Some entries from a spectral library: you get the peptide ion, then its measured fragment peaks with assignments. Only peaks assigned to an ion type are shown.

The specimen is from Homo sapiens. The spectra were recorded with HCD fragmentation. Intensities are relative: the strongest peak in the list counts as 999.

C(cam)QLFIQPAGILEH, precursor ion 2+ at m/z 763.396
101.071 37 imm(Q)
110.072 53 imm(H)
120.081 325 imm(F)
133.043 241 a1
156.077 219 y1
199.180 76 internal IL-CO
226.119 67 internal QP
227.175 334 internal IL
242.150 132 internal QL
261.159 78 internal LF
271.084 43 b2-H2O
272.069 122 b2-NH3
284.196 74 internal GIL
285.119 81 y2
289.096 999 b2
339.200 54 internal IQP
385.151 149 b3-NH3
398.203 208 y3
402.180 738 b3
452.288 57 internal PAGIL
521.252 57 a4
532.221 56 b4-NH3
549.247 196 b4
568.317 299 y5
581.331 248 internal PAGILE
662.329 59 b5
736.399 845 y7
846.432 114 y8-H2O
847.433 343 y8-NH3
864.447 44 y8
977.531 210 y9
1124.597 179 y10
1237.678 146 y11
Confidence in the match: secure, 99%

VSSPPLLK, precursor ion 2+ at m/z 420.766
129.104 85 y1-H2O
130.088 32 y1-NH3
147.114 86 y1
157.062 11 internal SS-H2O
157.099 96 internal SP-CO
159.114 414 a2
167.083 79 internal SP-H2O
169.099 133 b2-H2O
175.073 18 internal SS
183.150 23 internal PL-CO
185.094 88 internal SP
187.109 297 b2
211.146 78 internal PL
256.130 104 b3-H2O
260.199 96 y2
264.137 64 internal SPP-H2O
282.147 54 internal SPP
284.199 160 y5^2
308.199 95 internal PPL
318.710 335 y6-H2O^2
324.230 58 internal PLL
373.285 18 y3
395.233 131 internal SPPL
470.338 472 y4
567.392 919 y5
636.408 59 y6-H2O
654.424 785 y6
723.449 78 y7-H2O
741.457 999 y7
Confidence in the match: secure, 99%